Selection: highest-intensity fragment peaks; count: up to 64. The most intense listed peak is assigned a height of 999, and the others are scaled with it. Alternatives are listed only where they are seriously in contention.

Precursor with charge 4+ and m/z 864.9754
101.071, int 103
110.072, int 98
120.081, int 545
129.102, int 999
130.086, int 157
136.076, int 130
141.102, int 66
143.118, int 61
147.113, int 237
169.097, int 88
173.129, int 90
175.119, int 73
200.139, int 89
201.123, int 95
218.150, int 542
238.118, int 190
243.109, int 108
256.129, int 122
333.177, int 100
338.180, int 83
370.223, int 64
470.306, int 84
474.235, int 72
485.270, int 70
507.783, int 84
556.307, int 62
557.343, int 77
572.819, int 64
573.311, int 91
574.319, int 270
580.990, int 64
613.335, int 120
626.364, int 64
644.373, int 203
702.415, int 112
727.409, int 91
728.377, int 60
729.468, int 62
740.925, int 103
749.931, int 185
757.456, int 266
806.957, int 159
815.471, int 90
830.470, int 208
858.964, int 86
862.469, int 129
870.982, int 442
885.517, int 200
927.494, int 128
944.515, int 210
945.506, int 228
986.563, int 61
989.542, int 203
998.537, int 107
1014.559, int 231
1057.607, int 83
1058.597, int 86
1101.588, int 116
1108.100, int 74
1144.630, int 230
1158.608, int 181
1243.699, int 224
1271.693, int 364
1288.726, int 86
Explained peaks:
147.113 → y1 +K
218.150 → y2 +A
333.177 → y3 +D
574.319 → y6 +GAI
702.415 → y7 +K
830.470 → y9 +GA
944.515 → y10 +N
1057.607 → y11 +L
1144.630 → y12 +S
572.819 → y12++
1243.699 → y13 +V
858.964 → y18++
470.306 → b4
557.343 → b5 +S
644.373 → b6 +S
757.456 → b7 +L
885.517 → b8 +Q
1014.559 → b9 +E
507.783 → b9++
1101.588 → b10 +S
1158.608 → b11 +G
1271.693 → b12 +L
749.931 → b14++ +KV
806.957 → b15++ +N
870.982 → b16++ +Q
580.990 → b16+++
998.537 → b19++ +PAS
129.102 → y1-H2O
130.086 → y1-NH3
200.139 → y2-H2O
201.123 → y2-NH3
556.307 → y6-H2O
927.494 → y10-NH3
626.364 → b6-H2O
370.223 → b7-H2O++
740.925 → b14-H2O++
862.469 → b16-NH3++
989.542 → b19-H2O++
986.563 → a9
141.102 → int PA-CO
169.097 → int PA
238.118 → int PAS-H2O
243.109 → int NQ
256.129 → int PAS
474.235 → int PASFA
101.071 → immonium Q
120.081 → immonium F
Proposed peptide: RLTVSSLQESGLKVNQPASFAVSLNGAKGAIDAK
Confidence in the match: very high, 99%
Molecular formula: C150H254N44O49
Error: -0.3 ppm
Protein match: Filamin-A (FLNA, P21333)
Position in protein: 2334-2367
Protein's organism: Homo sapiens
Measured neutral mass: 3455.872 Da
Order not fixed by the main ion series: R1-V4, K13-V14, P17-S19, F20-A21, G26-A27, G29-I31

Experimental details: Species: Homo sapiens. Cleavage enzyme: trypsin. Fragmented using HCD.